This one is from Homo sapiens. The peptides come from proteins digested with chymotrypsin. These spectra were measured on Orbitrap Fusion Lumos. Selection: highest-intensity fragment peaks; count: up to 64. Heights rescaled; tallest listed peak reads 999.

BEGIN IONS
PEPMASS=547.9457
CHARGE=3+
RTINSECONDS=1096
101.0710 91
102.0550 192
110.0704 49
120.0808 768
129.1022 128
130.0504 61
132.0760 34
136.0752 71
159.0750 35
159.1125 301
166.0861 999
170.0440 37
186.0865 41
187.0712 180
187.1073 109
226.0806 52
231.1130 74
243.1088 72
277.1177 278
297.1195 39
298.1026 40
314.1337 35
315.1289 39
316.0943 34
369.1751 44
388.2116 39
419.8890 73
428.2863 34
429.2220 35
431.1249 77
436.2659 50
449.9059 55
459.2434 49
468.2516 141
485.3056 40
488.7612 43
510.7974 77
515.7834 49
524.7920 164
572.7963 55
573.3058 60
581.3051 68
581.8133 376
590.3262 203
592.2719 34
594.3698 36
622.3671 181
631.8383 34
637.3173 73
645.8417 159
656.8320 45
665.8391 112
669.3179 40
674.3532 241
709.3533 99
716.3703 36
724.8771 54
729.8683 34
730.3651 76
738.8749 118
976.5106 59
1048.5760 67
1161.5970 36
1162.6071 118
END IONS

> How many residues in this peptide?
The peptide is 15 residues long.

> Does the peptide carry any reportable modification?
None to report.

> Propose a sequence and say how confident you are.
SVKLGHPDTLNQGEF (confident, 99%)

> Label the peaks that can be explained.
- 101.0710: imm. Q
- 102.0550: imm. E
- 110.0704: imm. H
- 120.0808: imm. F
- 159.0750: internal GE-CO
- 159.1125: a2
- 166.0861: y1
- 186.0865: internal QG
- 187.0712: internal GE
- 187.1073: b2
- 243.1088: internal NQ
- 277.1177: y2-H2O
- 297.1195: internal QGE-H2O
- 314.1337: internal PDT
- 315.1289: internal QGE
- 428.2863: b4
- 436.2659: internal KLGH
- 459.2434: b9-H2O++
- 468.2516: b9++
- 485.3056: b5
- 515.7834: b10-H2O++
- 524.7920: b10++
- 573.3058: b11-NH3++
- 581.8133: b11++
- 594.3698: a6
- 622.3671: b6
- 645.8417: b12++
- 665.8391: b13-NH3++
- 669.3179: internal PDTLNQ
- 674.3532: b13++
- 729.8683: b14-H2O++
- 730.3651: b14-NH3++
- 738.8749: b14++
- 1048.5760: b10